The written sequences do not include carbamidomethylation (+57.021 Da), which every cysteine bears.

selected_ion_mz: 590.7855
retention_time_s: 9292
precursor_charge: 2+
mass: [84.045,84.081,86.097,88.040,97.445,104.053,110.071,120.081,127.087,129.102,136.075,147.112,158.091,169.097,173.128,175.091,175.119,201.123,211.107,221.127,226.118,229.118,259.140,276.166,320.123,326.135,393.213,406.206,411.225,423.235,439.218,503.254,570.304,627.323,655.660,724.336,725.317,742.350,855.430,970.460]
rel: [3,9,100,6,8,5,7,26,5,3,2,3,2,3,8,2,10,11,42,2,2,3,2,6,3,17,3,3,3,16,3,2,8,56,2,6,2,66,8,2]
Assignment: LN[Ammonia-loss]DIDGFFTR, probability 75%
Precursor neutral mass: 1179.556 Da
Identified fragments: y1 +R = 175.119, y2 +T = 276.166, y3 +F = 423.235, y4 +F = 570.304, y5 +G = 627.323, y6 +D = 742.350, y7 +I = 855.430, y8 +D = 970.460, b2 +LN[Ammonia-loss] = 211.107, b3 +D = 326.135, b4 +I = 439.218, y1-NH3 = 158.091, y2-NH3 = 259.140, y3-NH3 = 406.206, y6-H2O = 724.336, y6-NH3 = 725.317, a4 = 411.225, internal DI-CO = 201.123, internal DI = 229.118, internal DGF = 320.123, imm. L/I = 86.097, imm. D = 88.040, imm. F = 120.081

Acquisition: Proteolysis: trypsin. Which instrument? Q Exactive Plus.